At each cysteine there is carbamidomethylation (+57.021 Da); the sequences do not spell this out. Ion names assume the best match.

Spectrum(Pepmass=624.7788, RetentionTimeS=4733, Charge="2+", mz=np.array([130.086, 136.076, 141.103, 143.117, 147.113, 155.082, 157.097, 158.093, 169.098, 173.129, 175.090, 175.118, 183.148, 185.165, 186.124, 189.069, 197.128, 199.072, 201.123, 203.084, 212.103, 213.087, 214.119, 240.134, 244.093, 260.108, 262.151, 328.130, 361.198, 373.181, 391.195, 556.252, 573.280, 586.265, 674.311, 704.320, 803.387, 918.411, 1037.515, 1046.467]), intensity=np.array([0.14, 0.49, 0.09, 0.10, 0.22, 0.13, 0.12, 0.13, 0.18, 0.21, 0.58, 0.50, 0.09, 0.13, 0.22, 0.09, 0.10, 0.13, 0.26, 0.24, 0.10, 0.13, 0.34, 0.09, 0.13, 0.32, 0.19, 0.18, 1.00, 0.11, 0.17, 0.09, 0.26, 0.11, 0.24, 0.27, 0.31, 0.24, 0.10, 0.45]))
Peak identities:
mz,ion
175.118,y1 +R
361.198,y2 +W
573.280,y4 +PD
704.320,y5 +M
803.387,y6 +V
918.411,y7 +D
1046.467,y9 +GA
203.084,b2 +AM
260.108,b3 +G
158.093,y1-NH3
556.252,y4-NH3
175.090,a2
189.069,internal-MG
213.087,internal-PD
244.093,internal-GAD
ID: AMGADVMPDWR
Estimated confidence: 0.99
Theoretical neutral mass: 1247.5427 Da
Cleavages seen: 8 of 10
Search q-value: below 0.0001
Source protein: GCN5-related N-acetyltransferase (Rmet_2910, Q1LJ93)
Species: Cupriavidus metallidurans
Neutral mass: 1247.543 Da

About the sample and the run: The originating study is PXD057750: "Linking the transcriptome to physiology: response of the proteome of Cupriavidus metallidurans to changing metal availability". Species sampled: Cupriavidus metallidurans CH34. Recorded for this sample: medium: Tris-buffered mineral salt medium with sodium gluconate. Protein digestion was performed with trypsin. Instrument and fragmentation method: Orbitrap Exploris 480, HCD.